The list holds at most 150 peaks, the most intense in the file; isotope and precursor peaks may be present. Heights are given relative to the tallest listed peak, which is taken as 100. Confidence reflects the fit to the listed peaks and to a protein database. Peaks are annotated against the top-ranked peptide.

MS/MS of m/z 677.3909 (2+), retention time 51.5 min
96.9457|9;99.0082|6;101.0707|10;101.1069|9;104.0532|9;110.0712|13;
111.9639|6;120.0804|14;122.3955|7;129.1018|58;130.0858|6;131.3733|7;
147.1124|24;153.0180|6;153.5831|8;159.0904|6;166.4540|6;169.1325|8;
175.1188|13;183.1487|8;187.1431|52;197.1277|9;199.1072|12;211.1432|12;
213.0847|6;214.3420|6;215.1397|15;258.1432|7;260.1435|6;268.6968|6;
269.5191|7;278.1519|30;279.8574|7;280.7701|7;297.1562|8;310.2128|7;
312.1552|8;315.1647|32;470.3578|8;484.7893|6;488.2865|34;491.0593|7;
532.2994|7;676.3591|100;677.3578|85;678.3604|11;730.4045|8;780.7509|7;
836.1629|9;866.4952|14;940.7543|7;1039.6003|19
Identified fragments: [(147.11, "y1"), (278.15, "y2"), (488.29, "y4"), (730.40, "y6"), (315.16, "b3"), (866.50, "b8"), (129.10, "y1-H2O"), (130.09, "y1-NH3"), (260.14, "y2-H2O"), (297.16, "b3-H2O"), (101.11, "a1"), (310.21, "int(PVL)"), (312.16, "int(DPV)"), (104.05, "M immonium")]
Matches: {"KADPVLLEPIMK": "high"}
Calculated mass: 1352.7738 Da; Mass error: -4.8 ppm; Explained intensity: 32%; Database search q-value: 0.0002; Species: Nitrospira moscoviensis; Observed mass: 1352.767 Da; Stretches of unproven order: K1-D3, P4-L6, L7-E8, P9-I10

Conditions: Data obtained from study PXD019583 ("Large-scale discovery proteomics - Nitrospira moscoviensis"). Organism of origin: Nitrospira moscoviensis. The sample: run type: fraction series; strain: M-1; genome: NZ_CP011801.1; material: cells; medium: NOB mineral salts medium with nitrite; setting: membrane bioreactor, steady state; extract: soluble protein fraction, high pH reversed-phase fractionated; fraction: high pH fraction 5. Enzymatic digestion was performed using trypsin. MS instrument: Q Exactive.